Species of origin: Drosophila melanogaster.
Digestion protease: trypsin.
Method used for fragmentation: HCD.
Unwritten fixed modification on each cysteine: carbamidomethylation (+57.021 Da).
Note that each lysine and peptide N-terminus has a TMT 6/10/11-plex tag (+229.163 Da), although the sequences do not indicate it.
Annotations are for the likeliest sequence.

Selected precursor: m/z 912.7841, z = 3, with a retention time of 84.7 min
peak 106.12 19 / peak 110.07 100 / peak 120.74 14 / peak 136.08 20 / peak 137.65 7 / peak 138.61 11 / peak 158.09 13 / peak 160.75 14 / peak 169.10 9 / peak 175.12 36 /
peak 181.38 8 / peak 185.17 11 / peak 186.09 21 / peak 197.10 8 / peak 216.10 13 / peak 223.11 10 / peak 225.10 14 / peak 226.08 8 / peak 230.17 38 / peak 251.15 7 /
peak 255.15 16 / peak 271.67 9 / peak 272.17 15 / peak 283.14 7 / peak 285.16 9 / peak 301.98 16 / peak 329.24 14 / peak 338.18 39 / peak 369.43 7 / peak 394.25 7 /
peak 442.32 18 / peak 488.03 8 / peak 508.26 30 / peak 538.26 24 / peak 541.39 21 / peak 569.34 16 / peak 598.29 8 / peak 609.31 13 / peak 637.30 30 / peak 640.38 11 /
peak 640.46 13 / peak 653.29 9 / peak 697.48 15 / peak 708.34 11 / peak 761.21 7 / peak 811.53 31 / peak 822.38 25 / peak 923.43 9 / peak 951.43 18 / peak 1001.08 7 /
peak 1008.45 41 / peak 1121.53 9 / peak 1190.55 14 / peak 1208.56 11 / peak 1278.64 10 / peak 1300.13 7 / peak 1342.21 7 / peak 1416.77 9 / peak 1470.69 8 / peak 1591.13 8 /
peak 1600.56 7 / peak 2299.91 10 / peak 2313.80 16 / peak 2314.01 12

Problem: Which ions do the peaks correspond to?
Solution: 110.07 -> imm. H, 1008.45 -> b7, 338.18 -> y2, 230.17 -> intact tag, 175.12 -> y1, 637.30 -> b3, 508.26 -> b2, 822.38 -> b5, 538.26 -> y4, 186.09 -> AN internal, 136.08 -> imm. Y, 951.43 -> b6, 225.10 -> SH internal, 1190.55 -> b9-H2O, 609.31 -> a3, 158.09 -> y1-NH3, 708.34 -> b4, 1208.56 -> b9, 1278.64 -> y11, 285.16 -> VGQ internal, 653.29 -> y5, 1121.53 -> b8, 923.43 -> a6, 197.10 -> SH-CO internal, 251.15 -> HI internal

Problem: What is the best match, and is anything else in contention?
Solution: YDEANEGISHIIVGQLDDAEYR
Match confidence: 0.99

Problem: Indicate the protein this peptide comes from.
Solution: FI23710p1 (mus101-RA, A0A0C5KMR8), residues 449 to 470 (shared; other genes: 1).

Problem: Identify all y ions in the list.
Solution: y1, y2, y4, y5 and y11.